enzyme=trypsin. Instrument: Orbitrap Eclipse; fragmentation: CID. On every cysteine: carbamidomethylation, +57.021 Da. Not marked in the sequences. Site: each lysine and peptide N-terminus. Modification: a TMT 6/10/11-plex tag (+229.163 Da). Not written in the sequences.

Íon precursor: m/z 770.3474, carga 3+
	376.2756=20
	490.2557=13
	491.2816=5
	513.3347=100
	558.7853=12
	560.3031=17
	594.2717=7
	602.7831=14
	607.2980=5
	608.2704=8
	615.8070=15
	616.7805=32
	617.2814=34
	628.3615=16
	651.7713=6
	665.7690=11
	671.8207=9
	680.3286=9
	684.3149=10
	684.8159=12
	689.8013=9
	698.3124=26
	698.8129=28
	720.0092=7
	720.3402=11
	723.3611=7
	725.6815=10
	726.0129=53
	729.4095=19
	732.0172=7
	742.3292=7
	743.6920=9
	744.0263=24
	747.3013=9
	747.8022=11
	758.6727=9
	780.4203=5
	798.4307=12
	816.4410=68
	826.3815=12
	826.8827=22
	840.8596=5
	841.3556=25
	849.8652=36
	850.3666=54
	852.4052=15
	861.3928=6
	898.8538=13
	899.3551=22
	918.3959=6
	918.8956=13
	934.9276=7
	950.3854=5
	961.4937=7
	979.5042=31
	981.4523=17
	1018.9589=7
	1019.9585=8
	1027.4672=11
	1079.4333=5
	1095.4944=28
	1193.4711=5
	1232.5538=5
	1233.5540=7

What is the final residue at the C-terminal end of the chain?
Lysine, written K.

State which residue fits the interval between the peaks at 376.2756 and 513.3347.
That is a gap of 137.0591, so it matches histidine (H) (residue mass 137.0589).

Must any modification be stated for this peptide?
Modified: yes (phosphorylation on S3).

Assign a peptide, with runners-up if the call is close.
1) NFS[+79.9663]YEENHYSTDHK (confidence 99%)

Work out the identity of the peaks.
376.2756 (y1); 490.2557 (y6++); 491.2816 (b2); 513.3347 (y2); 558.7853 (y7++); 560.3031 (b3-H3PO4); 607.2980 (y8-NH3++); 615.8070 (y8++); 616.7805 (b8-H3PO4++); 617.2814 (b8-H3PO4++ isotope); 628.3615 (y3); 665.7690 (b8++); 671.8207 (y9-NH3++); 680.3286 (y9++); 698.3124 (b9-H3PO4++); 698.8129 (b9-H3PO4++ isotope); 723.3611 (b4-H3PO4); 729.4095 (y4); 747.3013 (b9++); 747.8022 (b9++ isotope); 798.4307 (y5-H2O); 816.4410 (y5); 826.3815 (y11++); 826.8827 (y11++ isotope); 849.8652 (b12-H3PO4++); 850.3666 (b12-H3PO4++ isotope); 852.4052 (b5-H3PO4); 898.8538 (b12++); 899.3551 (b12++ isotope); 918.3959 (b13-H3PO4++); 918.8956 (b13-H3PO4++ isotope); 950.3854 (b5); 961.4937 (y6-H2O); 979.5042 (y6); 981.4523 (b6-H3PO4); 1079.4333 (b6); 1095.4944 (b7-H3PO4); 1193.4711 (b7); 1232.5538 (b8-H3PO4); 1233.5540 (b8-H3PO4 isotope)

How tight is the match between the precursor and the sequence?
0.0 ppm, based on a calculated m/z of 770.3474.

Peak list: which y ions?
y1, y2, y3, y4, y5, y6, y7, y8, y9 and y11.